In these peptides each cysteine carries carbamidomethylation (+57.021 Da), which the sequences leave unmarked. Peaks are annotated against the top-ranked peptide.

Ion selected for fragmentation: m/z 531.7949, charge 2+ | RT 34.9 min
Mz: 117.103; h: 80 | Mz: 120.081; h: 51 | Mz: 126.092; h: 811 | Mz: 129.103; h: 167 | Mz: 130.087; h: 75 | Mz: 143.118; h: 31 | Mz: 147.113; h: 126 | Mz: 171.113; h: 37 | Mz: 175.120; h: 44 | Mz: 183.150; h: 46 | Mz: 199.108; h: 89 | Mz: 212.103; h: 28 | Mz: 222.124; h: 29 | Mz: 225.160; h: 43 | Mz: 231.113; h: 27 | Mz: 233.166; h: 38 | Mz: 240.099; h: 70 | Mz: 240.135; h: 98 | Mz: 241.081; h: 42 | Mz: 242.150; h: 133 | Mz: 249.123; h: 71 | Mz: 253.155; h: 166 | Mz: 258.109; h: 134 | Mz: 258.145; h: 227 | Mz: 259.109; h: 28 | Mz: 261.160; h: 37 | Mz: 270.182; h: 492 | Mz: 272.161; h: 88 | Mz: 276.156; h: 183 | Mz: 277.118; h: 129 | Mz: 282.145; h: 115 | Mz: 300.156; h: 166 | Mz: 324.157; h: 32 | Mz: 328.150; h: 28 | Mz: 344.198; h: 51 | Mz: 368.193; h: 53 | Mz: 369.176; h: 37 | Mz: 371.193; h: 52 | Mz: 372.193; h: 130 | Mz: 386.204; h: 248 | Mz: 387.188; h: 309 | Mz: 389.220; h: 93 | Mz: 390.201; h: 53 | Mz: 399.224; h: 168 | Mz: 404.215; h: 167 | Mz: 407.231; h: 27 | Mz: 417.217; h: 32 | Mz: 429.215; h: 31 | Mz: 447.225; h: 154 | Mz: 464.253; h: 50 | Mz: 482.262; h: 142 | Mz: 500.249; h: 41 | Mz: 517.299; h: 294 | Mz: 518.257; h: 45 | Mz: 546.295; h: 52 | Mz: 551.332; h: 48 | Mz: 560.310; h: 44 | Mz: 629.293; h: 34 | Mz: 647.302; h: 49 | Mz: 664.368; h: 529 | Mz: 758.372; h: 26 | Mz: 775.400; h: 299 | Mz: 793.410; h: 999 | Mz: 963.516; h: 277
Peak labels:
* 147.113 = y1 +K
* 276.156 = y2 +E
* 404.215 = y3 +Q
* 517.299 = y4 +L
* 664.368 = y5 +F
* 793.410 = y6 +E
* 963.516 = y7 +K(ac)
* 482.262 = y7 2+
* 270.182 = b2 +VK(ac)
* 399.224 = b3 +E
* 546.295 = b4 +F
* 129.103 = y1-H2O
* 130.087 = y1-NH3
* 258.145 = y2-H2O
* 386.204 = y3-H2O
* 387.188 = y3-NH3
* 775.400 = y6-H2O
* 253.155 = b2-NH3
* 233.166 = int(FL-CO)
* 240.099 = int(QE-H2O)
* 242.150 = int(LQ)
* 249.123 = int(EF-CO)
* 258.109 = int(QE)
* 259.109 = int(EF-H2O)
* 261.160 = int(FL)
* 272.161 = int(K(ac)E-CO)
* 277.118 = int(EF)
* 282.145 = int(K(ac)E-H2O)
* 300.156 = int(K(ac)E)
* 371.193 = int(LQE)
* 372.193 = int(EFL-H2O)
* 389.220 = int(FLQ)
* 390.201 = int(EFL)
* 429.215 = int(K(ac)EF-H2O)
* 447.225 = int(K(ac)EF)
* 560.310 = int(K(ac)EFL)
* 120.081 = imm F
* 126.092 = imm K(ac)-NH3
* 143.118 = imm K(ac)
Peptide call: VK(ac)EFLQEK (0.55); or (ac)-VKEFLQEK (0.45)
Precursor neutral mass: 1061.575 Da

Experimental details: Sampled organism(s): Homo sapiens. The digesting enzyme was trypsin. MS2 fragmentation method: HCD.